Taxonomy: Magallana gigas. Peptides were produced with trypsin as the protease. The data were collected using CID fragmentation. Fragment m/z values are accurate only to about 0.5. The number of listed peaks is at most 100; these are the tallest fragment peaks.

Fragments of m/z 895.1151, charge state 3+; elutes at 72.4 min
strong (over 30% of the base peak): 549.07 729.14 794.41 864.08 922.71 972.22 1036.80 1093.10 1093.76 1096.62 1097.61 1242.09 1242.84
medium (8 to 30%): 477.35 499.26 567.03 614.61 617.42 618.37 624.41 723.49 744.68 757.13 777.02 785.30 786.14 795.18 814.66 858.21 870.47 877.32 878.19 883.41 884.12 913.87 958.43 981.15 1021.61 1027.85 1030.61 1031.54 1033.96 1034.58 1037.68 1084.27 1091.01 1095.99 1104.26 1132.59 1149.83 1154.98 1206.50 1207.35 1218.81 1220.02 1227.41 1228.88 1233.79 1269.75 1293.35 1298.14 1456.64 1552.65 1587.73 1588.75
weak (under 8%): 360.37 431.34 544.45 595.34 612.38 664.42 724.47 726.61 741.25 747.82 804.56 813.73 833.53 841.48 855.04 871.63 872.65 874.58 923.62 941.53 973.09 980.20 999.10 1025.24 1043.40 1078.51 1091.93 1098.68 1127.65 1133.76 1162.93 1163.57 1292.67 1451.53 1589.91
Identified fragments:
| m/z | ion |
|---|---|
| 477.35 | y4 |
| 624.41 | y5 +F |
| 723.49 | y6 +V |
| 870.47 | y7 +F |
| 1096.62 | y9 +PE |
| 549.07 | y9^2 |
| 1227.41 | y10 +M |
| 614.61 | y10^2 |
| 757.13 | y12^2 +RE |
| 814.66 | y13^2 +D |
| 858.21 | y14^2 +S |
| 922.71 | y15^2 +E |
| 972.22 | y16^2 +V |
| 1036.80 | y17^2 +E |
| 1093.10 | y18^2 +I |
| 1149.83 | y19^2 +L |
| 1206.50 | y20^2 +N |
| 1242.09 | y21^2 +A |
| 1292.67 | y22^2 +T |
| 499.26 | b5 |
| 612.38 | b6 +I |
| 664.42 | b12^2 |
| 1456.64 | b13 +E |
| 729.14 | b13^2 |
| 1587.73 | b14 +M |
| 794.41 | b14^2 |
| 981.15 | b17^2 +PEF |
| 1030.61 | b18^2 +V |
| 1104.26 | b19^2 +F |
| 1154.98 | b20^2 +T |
| 1218.81 | b21^2 +Q |
| 1078.51 | y9-H2O |
| 595.34 | b6-NH3 |
| 1021.61 | b18-H2O^2 |
| 941.53 | a9 |
| 871.63 | y7+i |
| 1097.61 | y9+i |
| 1588.75 | b14+i |
Candidate peptides: {"VTANLIEVESDREMPEFVFTQTK": "99%"}
Modified residues: none
Formula: C118H187N29O40S
Calculated monoisotopic mass: 2682.3211 Da
Explained intensity: 55%
Bonds covered: 20 of 22
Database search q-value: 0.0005
Measured neutral mass: 2682.323 Da
Stretches of unproven order: P15-E16, T22-K23